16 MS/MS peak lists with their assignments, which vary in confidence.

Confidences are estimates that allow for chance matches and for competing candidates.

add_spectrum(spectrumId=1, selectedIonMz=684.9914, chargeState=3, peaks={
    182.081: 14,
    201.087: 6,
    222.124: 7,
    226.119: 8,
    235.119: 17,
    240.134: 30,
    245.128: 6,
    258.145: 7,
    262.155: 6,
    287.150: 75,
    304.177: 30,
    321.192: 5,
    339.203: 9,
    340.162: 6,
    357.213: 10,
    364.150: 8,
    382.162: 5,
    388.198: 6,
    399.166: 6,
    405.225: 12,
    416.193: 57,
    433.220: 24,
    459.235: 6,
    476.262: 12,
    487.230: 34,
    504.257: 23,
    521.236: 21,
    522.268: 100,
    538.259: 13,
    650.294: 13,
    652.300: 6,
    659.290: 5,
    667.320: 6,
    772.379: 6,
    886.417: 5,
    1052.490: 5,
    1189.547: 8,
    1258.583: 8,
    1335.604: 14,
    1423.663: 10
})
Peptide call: EKVASDPHHASEINKEDF, 0.90
Modified residues: none
Formula: C88H133N25O32
Error: -1.2 ppm
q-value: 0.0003
Protein: K Homology domain-containing protein (nova-1, A0A4V0ILI5)
Position in protein: 209-226
Residues whose order the peaks leave open: E1-K2, A4-D6, P7-H8, A10-I13, N14-F18
Labelled peaks: {"b2-18": 240.134, "y12": 1423.663, "b3": 357.213, "b3-18": 339.203, "y10": 1189.547, "b2": 258.145, "y5": 652.300, "y9": 1052.490}

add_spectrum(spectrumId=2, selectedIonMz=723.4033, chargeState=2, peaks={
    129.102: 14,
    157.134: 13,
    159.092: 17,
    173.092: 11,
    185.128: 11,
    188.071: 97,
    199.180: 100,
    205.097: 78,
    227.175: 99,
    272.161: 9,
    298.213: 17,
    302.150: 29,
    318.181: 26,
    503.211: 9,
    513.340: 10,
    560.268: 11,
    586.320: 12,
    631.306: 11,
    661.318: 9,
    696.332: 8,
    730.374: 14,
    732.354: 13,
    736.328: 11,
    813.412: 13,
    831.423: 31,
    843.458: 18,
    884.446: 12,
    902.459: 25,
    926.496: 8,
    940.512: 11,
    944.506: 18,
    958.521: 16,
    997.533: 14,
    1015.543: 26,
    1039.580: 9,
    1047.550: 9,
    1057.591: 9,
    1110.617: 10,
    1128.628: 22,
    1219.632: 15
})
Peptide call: ILATGSADKTVALW, 0.99
Modified residues: none
Formula: C66H108N16O20
Error: -0.4 ppm
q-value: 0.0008
Protein: Probable histone-binding protein lin-53 (lin-53, P90916)
Position in protein: 280-293
Residues whose order the peaks leave open: G5-T10
Labelled peaks: {"a2": 199.180, "b2": 227.175, "y1": 205.097, "y2": 318.181, "b12": 1128.628, "b3": 298.213, "imm W": 159.092, "b10": 958.521, "y12": 1219.632, "internal LA-28": 157.134, "b10-18": 940.512, "internal LA": 185.128, "internal AT": 173.092, "b12-18": 1110.617, "internal TVA": 272.161, "b11-18": 1039.580, "y10": 1047.550, "b11": 1057.591}

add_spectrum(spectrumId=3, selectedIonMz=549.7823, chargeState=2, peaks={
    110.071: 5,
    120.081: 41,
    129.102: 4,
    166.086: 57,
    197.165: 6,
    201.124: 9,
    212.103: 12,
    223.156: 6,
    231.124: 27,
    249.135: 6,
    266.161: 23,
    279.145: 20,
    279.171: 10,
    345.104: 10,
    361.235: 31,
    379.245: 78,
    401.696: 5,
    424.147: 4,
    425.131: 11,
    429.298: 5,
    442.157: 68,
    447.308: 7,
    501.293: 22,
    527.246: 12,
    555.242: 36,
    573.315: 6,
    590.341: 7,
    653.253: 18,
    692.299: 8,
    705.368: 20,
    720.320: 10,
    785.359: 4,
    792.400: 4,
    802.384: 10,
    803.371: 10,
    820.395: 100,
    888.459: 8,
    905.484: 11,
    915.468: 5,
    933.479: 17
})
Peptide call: KHLPNDDLF, 0.99
Modified residues: none
Formula: C50H75N13O15
Error: -0.5 ppm
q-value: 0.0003
Protein: Probable citrate synthase, mitochondrial (cts-1, P34575)
Position in protein: 368-376
Residues whose order the peaks leave open: K1-H2, P4-N5
Labelled peaks: {"b7": 820.395, "b3": 379.245, "internal PNDD": 442.157, "y1": 166.086, "imm F": 120.081, "internal PNDDL": 555.242, "b3-18": 361.235, "b2": 266.161, "b6": 705.368, "b8": 933.479, "internal PN": 212.103, "a8": 905.484, "b7-17": 803.371, "y6": 720.320, "b7-18": 802.384, "y2": 279.171, "internal NDD": 345.104, "b5": 590.341, "b5-17": 573.315, "b2-17": 249.135, "b8-18": 915.468, "b7-18(2+)": 401.696, "imm H": 110.071, "a7": 792.400}

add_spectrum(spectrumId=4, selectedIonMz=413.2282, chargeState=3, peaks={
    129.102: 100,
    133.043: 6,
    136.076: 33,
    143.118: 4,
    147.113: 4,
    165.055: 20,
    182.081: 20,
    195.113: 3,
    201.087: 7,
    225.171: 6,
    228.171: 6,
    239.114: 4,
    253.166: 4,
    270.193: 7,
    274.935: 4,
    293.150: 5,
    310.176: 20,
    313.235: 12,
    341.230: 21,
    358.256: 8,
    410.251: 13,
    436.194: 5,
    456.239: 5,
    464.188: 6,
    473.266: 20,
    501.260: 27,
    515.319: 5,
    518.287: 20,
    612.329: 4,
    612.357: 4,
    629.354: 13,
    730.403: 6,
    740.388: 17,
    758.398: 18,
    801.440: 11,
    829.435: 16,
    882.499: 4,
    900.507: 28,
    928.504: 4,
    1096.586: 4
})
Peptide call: RLAC[+57.0215]KEAVKY, 0.99
Modified residues: carbamidomethylation on C4
Formula: C54H92N16O15S
Error: -1.7 ppm
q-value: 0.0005
Protein: T-complex protein 1 subunit alpha (cct-1, P41988)
Position in protein: 126-135
Residues whose order the peaks leave open: R1-L2
Labelled peaks: {"imm Y": 136.076, "a8": 900.507, "b4": 501.260, "b3": 341.230, "a4": 473.266, "y2": 310.176, "y1": 182.081, "b6": 758.398, "b6-18": 740.388, "b7": 829.435, "b5": 629.354, "a3": 313.235, "a7": 801.440, "internal EA": 201.087, "b2": 270.193, "internal VK": 228.171, "imm C(cam)": 133.043, "a6": 730.403, "y2-17": 293.150, "b8-17(2+)": 456.239, "b8": 928.504, "b2-17": 253.166, "b5-17": 612.329}

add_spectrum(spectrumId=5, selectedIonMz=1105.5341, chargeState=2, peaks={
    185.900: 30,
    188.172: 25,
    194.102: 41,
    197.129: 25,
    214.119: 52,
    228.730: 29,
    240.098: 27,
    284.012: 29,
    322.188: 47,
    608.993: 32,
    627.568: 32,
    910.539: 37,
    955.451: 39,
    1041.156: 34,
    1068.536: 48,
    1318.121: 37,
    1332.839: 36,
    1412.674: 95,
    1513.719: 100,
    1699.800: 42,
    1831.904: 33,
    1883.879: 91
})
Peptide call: VGGLPSDATSQELEEIFDRF, 0.90
Modified residues: none
Formula: C97H148N24O35
Error: -0.1 ppm
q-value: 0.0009
Protein: Probable splicing factor, arginine/serine-rich 6 (rsp-6, Q18409)
Position in protein: 7-26
Residues whose order the peaks leave open: V1-G3, P5-S6, D7-T9, S10-E12, I16-D18, R19-F20
Labelled peaks: {"b15": 1513.719, "y11": 1412.674, "y16": 1883.879, "b3": 214.119, "y8": 1068.536, "y2": 322.188, "y14": 1699.800, "y7": 955.451}

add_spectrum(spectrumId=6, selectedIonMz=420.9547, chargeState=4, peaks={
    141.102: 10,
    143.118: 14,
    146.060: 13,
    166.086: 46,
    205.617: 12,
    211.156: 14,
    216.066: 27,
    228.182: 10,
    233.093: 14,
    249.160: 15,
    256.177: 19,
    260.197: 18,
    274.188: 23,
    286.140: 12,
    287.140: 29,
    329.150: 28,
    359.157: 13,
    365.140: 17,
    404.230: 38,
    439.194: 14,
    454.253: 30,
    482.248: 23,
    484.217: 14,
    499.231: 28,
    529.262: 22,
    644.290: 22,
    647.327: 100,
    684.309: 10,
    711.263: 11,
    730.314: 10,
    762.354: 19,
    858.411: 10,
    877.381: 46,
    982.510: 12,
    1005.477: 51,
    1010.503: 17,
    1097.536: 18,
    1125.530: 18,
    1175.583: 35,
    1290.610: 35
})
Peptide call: NYIDGLKDDTRSHF, 0.99
Modified residues: none
Formula: C73H109N21O25
Error: -0.4 ppm
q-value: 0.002
Protein: NADH dehydrogenase [ubiquinone] 1 alpha subcomplex subunit 10, mitochondrial (nuo-4, Q21233)
Position in protein: 55-68
Residues whose order the peaks leave open: N1-I3, G5-L6, T10-H13
Labelled peaks: {"y5": 647.327, "y8": 1005.477, "y1": 166.086, "y7": 877.381, "y11": 1290.610, "y10": 1175.583, "internal TRSH": 482.248, "y6": 762.354, "y7(2+)": 439.194, "internal KDD": 359.157, "internal IDG": 286.140}

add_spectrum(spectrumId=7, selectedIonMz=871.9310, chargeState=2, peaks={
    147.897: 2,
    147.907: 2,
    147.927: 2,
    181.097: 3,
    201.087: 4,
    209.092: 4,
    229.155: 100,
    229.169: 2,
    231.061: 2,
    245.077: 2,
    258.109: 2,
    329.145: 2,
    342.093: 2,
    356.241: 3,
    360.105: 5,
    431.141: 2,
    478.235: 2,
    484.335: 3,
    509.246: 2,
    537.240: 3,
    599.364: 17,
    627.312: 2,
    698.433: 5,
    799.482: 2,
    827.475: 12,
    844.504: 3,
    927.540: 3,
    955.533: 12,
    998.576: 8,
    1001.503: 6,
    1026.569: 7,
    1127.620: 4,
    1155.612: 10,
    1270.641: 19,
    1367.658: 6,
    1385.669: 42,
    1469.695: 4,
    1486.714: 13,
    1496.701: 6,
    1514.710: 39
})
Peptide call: AKRKDVEQAEDDEPL, 0.99
Modified residues: none
Formula: C72H119N21O29
Error: -0.5 ppm
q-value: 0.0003
Protein: Pescadillo homolog (lpd-7, Q95Y89)
Position in protein: 276-290
Residues whose order the peaks leave open: A1-R3, P14-L15
Labelled peaks: {"y2": 229.155, "b12": 1385.669, "b13": 1514.710, "b11": 1270.641, "b5": 599.364, "a13": 1486.714, "b7": 827.475, "b8": 955.533, "b10": 1155.612, "a9": 998.576, "b9": 1026.569, "b13-18": 1496.701, "b12-18": 1367.658, "b6": 698.433, "internal EDD": 360.105, "internal AE": 201.087, "a10": 1127.620, "a8": 927.540, "b3": 356.241, "b4": 484.335, "internal ED": 245.077, "internal DD": 231.061, "b11-17(2+)": 627.312, "internal EQA": 329.145, "internal EDD-18": 342.093, "internal AEDD": 431.141, "internal EQ": 258.109, "a7": 799.482}

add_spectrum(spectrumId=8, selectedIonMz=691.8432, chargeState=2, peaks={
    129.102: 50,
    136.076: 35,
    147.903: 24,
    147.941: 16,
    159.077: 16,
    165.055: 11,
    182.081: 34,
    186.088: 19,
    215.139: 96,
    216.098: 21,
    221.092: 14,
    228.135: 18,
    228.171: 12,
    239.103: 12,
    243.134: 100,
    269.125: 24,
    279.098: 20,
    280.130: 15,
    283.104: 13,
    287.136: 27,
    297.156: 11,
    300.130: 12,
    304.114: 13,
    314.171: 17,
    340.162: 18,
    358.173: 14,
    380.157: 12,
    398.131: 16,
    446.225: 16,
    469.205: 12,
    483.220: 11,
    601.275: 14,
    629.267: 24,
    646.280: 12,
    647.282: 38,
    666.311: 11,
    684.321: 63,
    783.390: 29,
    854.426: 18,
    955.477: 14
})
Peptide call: IEANTAVKTTDGY, 0.99
Modified residues: none
Formula: C59H95N15O23
Error: -0.5 ppm
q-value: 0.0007
Protein: Small ribosomal subunit protein eS1 (rps-3A, P48154)
Position in protein: 119-131
Residues whose order the peaks leave open: I1-E2, K8-D11
Labelled peaks: {"b2": 243.134, "a2": 215.139, "y6": 684.321, "imm Y": 136.076, "y1": 182.081, "y7": 783.390, "internal ANT": 287.136, "internal ANT-18": 269.125, "internal NT": 216.098, "internal AN": 186.088, "y8": 854.426, "b3": 314.171, "internal KTTD": 446.225, "y2-18": 221.092, "internal ANTA": 358.173, "y9": 955.477, "y2": 239.103, "internal VK": 228.171, "y6-18": 666.311}

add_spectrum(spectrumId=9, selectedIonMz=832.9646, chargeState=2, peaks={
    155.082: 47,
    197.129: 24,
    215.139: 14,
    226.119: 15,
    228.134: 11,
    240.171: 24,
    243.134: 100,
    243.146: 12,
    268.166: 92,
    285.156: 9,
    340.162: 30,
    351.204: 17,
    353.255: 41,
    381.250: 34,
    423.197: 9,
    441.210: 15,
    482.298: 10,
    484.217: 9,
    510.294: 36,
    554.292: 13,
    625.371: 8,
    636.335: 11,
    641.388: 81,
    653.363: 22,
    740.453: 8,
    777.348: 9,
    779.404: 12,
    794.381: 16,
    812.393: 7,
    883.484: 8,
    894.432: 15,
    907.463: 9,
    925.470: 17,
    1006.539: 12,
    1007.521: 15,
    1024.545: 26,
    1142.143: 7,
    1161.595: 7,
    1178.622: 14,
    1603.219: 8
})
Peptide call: INGSPQNTLVPGLIEL, 0.90
Modified residues: none
Formula: C74H125N19O24
Error: +0.1 ppm
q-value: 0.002
Protein: Inositol-3-phosphate synthase (inos-1, G5ED01)
Position in protein: 285-300
Residues whose order the peaks leave open: I1-N2, S4-T8, P11-G12, L13-L16
Labelled peaks: {"y2-18": 243.134, "internal PGL": 268.166, "y6": 641.388, "internal PGLIE": 510.294, "internal PGLI": 381.250, "internal PQN": 340.162, "b10": 1024.545, "internal PQNTLV": 653.363, "b9": 925.470, "b8-18": 794.381, "b10-17": 1007.521, "internal PQNT": 441.210, "b12": 1178.622, "internal PQNTL": 554.292, "b10-18": 1006.539, "b2": 228.134, "b3": 285.156, "b9-18": 907.463, "y7": 740.453, "b8": 812.393, "b12-17": 1161.595}

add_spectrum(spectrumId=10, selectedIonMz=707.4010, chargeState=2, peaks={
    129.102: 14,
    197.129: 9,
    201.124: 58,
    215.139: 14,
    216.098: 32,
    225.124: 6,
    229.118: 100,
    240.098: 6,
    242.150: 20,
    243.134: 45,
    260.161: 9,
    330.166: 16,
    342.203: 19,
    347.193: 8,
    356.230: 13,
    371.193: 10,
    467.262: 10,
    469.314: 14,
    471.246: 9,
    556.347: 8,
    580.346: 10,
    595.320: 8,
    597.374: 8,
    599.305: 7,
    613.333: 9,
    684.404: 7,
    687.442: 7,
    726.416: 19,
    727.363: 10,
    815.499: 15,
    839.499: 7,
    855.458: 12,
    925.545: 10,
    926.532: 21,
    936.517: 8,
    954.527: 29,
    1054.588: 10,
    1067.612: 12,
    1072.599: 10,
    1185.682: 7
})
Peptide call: VELEQGAKVISQL, 0.99
Modified residues: none
Formula: C62H108N16O21
Error: -0.0 ppm
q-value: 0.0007
Protein: Methionine--tRNA ligase, cytoplasmic (mars-1, Q20970)
Position in protein: 631-643
Residues whose order the peaks leave open: V1-E2, G6-A7, Q12-L13
Labelled peaks: {"b2": 229.118, "a2": 201.124, "y2-17": 243.134, "internal SQ": 216.098, "b9": 954.527, "y9-17": 926.532, "y2-18": 242.150, "b3": 342.203, "y3-17": 330.166, "y8": 815.499, "internal GAKV": 356.230, "b10": 1067.612, "b8": 855.458, "y10": 1072.599, "y9-18": 925.545, "y10-18": 1054.588, "b7": 727.363, "internal LEQ": 371.193, "b4": 471.246, "y2": 260.161, "b9-18": 936.517, "y3": 347.193, "y11": 1185.682, "y6": 687.442, "b5": 599.305}

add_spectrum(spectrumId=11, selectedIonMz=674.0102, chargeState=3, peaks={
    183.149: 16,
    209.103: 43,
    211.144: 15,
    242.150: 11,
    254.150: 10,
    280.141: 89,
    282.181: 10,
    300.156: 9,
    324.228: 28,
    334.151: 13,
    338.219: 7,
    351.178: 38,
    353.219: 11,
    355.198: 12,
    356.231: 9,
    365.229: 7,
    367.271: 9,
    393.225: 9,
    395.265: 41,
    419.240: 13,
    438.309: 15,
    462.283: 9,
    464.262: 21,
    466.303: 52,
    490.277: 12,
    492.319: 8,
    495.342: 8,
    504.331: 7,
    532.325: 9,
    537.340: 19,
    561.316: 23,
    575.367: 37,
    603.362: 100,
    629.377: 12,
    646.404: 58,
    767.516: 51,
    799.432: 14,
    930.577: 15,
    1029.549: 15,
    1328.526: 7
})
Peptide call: GGKLAGDDDTC[+57.0215]YPIRGVIL, 0.60
Labelled peaks: {"y7": 767.516, "y8": 930.577, "b4": 356.231, "b7(2+)": 300.156, "b4-18": 338.219}

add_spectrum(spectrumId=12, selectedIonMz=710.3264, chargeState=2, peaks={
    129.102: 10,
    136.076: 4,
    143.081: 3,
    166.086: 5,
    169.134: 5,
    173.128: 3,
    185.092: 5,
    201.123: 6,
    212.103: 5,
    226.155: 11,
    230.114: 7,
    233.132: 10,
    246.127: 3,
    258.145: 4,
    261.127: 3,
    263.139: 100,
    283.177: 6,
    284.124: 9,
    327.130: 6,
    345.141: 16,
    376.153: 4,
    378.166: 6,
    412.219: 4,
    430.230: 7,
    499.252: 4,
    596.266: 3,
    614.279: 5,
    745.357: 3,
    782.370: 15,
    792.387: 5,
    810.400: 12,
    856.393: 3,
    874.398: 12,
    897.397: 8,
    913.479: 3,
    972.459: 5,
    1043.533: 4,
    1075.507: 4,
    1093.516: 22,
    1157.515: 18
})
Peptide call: M[+15.9949]LDGPKSEPADPF, 0.99
Modified residues: oxidation on M1
Formula: C62H94N14O22S
Error: -0.4 ppm
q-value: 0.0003
Protein: Guanyl-specific ribonuclease pgl-1 (pgl-1, Q9TZQ3)
Position in protein: 208-220
Residues whose order the peaks leave open: M1-L2, G4-S7, P9-A10
Labelled peaks: {"y2": 263.139, "b11-64": 1093.516, "b11": 1157.515, "b8": 874.398, "b8-64": 810.400, "internal PK": 226.155, "a2": 233.132, "internal PAD": 284.124, "y3": 378.166, "internal GPK": 283.177, "y1": 166.086, "b3": 376.153, "b8-18": 856.393, "b7": 745.357, "b2": 261.127}

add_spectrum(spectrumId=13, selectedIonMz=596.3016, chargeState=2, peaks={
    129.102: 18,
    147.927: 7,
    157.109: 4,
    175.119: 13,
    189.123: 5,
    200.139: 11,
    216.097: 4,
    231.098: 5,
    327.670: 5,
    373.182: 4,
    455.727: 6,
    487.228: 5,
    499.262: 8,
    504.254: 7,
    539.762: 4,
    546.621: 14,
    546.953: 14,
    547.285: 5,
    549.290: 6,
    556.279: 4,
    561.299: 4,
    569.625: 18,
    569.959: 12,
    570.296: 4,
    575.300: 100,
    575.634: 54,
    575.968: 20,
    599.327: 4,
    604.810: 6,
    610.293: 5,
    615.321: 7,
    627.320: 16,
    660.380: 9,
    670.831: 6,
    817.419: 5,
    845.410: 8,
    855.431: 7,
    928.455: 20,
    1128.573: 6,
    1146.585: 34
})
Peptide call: RSENKTETGGL, 0.90
Modified residues: none
Formula: C47H82N16O20
Error: -0.4 ppm
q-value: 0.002
Protein: Dihydroorotate dehydrogenase (quinone), mitochondrial (dhod-1, O01815)
Position in protein: 306-316
Residues whose order the peaks leave open: R1-E3, T6-E7, T8-G9, G10-L11
Labelled peaks: {"b8-18": 928.455, "b7": 845.410, "b5": 615.321, "y2": 189.123, "b4": 487.228, "a7": 817.419, "b3": 373.182}

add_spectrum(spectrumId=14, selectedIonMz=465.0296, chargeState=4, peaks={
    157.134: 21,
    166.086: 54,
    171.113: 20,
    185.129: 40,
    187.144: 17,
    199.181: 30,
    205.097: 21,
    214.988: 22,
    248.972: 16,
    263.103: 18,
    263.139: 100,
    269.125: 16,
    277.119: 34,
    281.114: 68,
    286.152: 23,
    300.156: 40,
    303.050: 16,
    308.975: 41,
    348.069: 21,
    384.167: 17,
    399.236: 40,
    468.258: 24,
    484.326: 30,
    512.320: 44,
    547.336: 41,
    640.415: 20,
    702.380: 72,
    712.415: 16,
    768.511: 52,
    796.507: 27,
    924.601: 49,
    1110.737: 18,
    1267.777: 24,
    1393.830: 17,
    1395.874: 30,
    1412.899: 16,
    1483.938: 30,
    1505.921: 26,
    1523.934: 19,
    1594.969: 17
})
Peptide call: ERLIKGVKTIEKQAPF, 0.99
Modified residues: none
Formula: C85H145N23O23
Error: +0.5 ppm
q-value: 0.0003
Protein: Probable arginine kinase F46H5.3 (F46H5.3, Q10454)
Position in protein: 285-300
Residues whose order the peaks leave open: E1-R2, G6-V7, T9-E11
Labelled peaks: {"y2": 263.139, "y1": 166.086, "a7": 768.511, "b8": 924.601, "b4": 512.320, "b3": 399.236, "a4": 484.326, "b12": 1395.874, "b7": 796.507, "b13-18": 1505.921, "b11": 1267.777, "b2": 286.152, "b5": 640.415, "b13": 1523.934, "b14": 1594.969, "b2-17": 269.125}

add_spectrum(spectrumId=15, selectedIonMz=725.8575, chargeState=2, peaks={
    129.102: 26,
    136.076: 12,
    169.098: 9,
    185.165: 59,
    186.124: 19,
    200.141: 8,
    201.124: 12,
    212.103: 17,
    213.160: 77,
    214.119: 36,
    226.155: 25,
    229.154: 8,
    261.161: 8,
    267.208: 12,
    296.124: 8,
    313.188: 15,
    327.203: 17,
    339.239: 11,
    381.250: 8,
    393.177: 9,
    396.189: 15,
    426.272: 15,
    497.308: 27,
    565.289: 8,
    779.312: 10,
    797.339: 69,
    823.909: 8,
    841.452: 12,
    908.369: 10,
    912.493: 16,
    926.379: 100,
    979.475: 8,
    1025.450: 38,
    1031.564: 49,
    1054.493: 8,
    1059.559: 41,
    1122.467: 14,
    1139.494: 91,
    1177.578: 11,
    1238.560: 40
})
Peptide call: VLVNVEGNSRGC[+57.0215]F, 0.99
Modified residues: carbamidomethylation on C12
Formula: C61H99N19O20S
Error: -2.1 ppm
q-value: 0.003
Protein: Uncharacterized protein F52C9.3 (F52C9.3, Q10123)
Position in protein: 72-84
Residues whose order the peaks leave open: V1-L2, G7-F13
Labelled peaks: {"y8": 926.379, "y10": 1139.494, "b2": 213.160, "y7": 797.339, "a2": 185.165, "y11": 1238.560, "y9": 1025.450, "internal VN": 214.119, "internal VN-28": 186.124, "internal LVN": 327.203, "b4": 426.272, "internal VNV": 313.188, "y10-17": 1122.467, "y8-18": 908.369}

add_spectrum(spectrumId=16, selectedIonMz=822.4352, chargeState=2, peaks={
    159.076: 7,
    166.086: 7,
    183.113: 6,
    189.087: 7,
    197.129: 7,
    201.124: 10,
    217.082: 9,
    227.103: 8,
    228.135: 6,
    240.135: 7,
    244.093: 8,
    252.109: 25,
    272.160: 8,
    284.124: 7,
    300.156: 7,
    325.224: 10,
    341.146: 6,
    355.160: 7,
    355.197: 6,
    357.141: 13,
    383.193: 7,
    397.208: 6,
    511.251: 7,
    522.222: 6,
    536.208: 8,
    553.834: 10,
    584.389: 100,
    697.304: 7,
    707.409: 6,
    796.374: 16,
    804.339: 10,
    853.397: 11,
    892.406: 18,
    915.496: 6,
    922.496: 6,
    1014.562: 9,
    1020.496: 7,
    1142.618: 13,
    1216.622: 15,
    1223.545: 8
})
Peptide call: [+42.0106]-SGLKPVKPEGVQSEF, 0.90
Modified residues: acetylation on the N-terminus
Formula: C74H118N18O24
Error: -0.5 ppm
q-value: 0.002
Protein: Transcription initiation factor IIF subunit alpha (gtf-2f1, Q17558)
Position in protein: 2-16
Residues whose order the peaks leave open: S1-L3, P5-V6, P8-E14
Labelled peaks: {"y8": 892.406, "y11": 1216.622, "a3": 272.160, "b3": 300.156, "a2": 159.076, "y1": 166.086, "y9": 1020.496}

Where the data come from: This one is from Caenorhabditis elegans. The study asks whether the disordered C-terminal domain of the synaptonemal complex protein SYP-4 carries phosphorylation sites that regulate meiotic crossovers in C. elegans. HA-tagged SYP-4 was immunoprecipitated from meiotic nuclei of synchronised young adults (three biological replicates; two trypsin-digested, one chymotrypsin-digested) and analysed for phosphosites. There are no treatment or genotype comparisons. Digestion enzyme: chymotrypsin.